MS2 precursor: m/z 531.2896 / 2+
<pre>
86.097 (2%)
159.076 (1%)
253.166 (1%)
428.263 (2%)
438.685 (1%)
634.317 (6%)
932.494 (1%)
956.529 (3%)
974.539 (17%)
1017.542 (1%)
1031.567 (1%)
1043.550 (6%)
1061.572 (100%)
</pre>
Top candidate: SALRPSTSRS, probability 90%
Cleavages seen: 4 of 9
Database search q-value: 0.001
Protein match: Vimentin (VIM, P08670)
Taxon: Homo sapiens
Order taken from the database: L3-R4, P5-R9
Annotation:
- L/I immonium, 86.097
- b2, 159.076
- b4, 428.263
- y6, 634.317
- b9, 956.529
- y9, 974.539
- parent, 1061.572

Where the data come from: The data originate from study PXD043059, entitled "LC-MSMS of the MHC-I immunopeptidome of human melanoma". In terms of species, the sample is from Homo sapiens. Conditions of this sample: extract: MHC class I immunoprecipitated peptides. Digestion protocol: none (no protease). Measurements were performed with orbitrap as the instrument.